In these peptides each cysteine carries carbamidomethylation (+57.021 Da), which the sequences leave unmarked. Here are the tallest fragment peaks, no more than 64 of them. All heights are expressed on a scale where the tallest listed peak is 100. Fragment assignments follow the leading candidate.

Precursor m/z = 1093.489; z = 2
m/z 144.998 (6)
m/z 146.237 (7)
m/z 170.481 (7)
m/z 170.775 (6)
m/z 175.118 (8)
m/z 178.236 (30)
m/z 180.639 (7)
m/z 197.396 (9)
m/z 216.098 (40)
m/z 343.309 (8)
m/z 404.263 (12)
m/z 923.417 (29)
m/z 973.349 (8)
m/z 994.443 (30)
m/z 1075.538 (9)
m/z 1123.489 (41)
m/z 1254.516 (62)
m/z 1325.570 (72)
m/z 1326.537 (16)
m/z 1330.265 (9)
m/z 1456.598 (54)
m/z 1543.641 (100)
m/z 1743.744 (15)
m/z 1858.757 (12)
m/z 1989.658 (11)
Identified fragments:
| m/z | ion |
|---|---|
| 175.118 | y1 |
| 216.098 | b2 |
| 404.263 | y3 |
| 923.417 | y8 |
| 994.443 | y9 |
| 1123.489 | y10 |
| 1254.516 | y11 |
| 1325.570 | y12 |
| 1456.598 | y13 |
| 1543.641 | y14 |
| 1743.744 | y16 |
Potential peptides:
- SQLNSLSMAMEASSDDDTKR (99%)
Formula: C85H144N26O37S2; Calculated mass: 2184.9627 Da; Backbone bonds with an ion: 11 of 19; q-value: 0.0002; Source protein: Immunoglobulin-binding protein 1 (LOC113496598, A0A7E5VU46)

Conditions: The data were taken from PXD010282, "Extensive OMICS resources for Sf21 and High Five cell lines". Organisms in this study: Spodoptera frugiperda and Trichoplusia ni. Experimental condition: strain: High Five; material: cells; extract: tryptic peptides, high pH reversed-phase prefractionated; method: MaxQuant Andromeda peak list, HCD FTMS. Protease: trypsin. Fragment peaks have been charge-reduced to 1+ wherever their charge could be determined.